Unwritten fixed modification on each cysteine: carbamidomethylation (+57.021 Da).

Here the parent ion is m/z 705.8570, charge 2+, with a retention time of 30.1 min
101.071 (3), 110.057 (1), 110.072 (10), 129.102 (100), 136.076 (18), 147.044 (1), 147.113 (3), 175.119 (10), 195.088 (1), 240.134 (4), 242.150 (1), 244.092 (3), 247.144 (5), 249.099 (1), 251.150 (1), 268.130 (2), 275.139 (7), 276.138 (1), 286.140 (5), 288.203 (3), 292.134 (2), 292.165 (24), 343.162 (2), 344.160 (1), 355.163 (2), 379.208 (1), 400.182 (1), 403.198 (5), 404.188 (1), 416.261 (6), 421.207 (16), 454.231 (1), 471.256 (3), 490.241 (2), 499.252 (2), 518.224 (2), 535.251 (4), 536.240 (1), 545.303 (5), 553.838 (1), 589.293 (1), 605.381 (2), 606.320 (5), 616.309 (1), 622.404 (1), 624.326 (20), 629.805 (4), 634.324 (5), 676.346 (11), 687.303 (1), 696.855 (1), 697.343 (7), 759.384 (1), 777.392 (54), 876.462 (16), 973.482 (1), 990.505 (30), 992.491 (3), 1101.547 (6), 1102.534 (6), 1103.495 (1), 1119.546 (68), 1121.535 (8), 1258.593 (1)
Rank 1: YKENVTMEQLR (0.99)
Modifications: none
Theoretical neutral mass: 1409.6973 Da
Intensity explained: 64%
Cleavages seen: 10 of 10
Taxon: Homo sapiens
Measured neutral mass: 1409.699 Da
Residues whose order the peaks leave open: none
Fragment assignments:
  101.071 Imm-Q
  136.076 Imm-Y
  175.119 y1
  242.150 int QL
  244.092 int EN
  275.139 b2-NH3
  288.203 y2
  292.165 b2
  343.162 int ENV
  403.198 b3-H2O
  416.261 y3
  421.207 b3
  471.256 int KENV
  518.224 b4-NH3
  535.251 b4
  545.303 y4
  606.320 a5
  616.309 b5-H2O
  624.326 y10 2+
  634.324 b5
  676.346 y5
  696.855 p-H2O 2+
  697.343 p-NH3 2+
  759.384 y6-H2O
  777.392 y6
  876.462 y7
  973.482 y8-NH3
  990.505 y8
  1119.546 y9

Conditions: Sampled organism(s): Homo sapiens. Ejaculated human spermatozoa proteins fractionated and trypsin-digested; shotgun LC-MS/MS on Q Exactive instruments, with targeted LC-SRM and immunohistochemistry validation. Sample details: material: ejaculated spermatozoa. Proteins were subjected to digestion with trypsin. Fragmentation = HCD.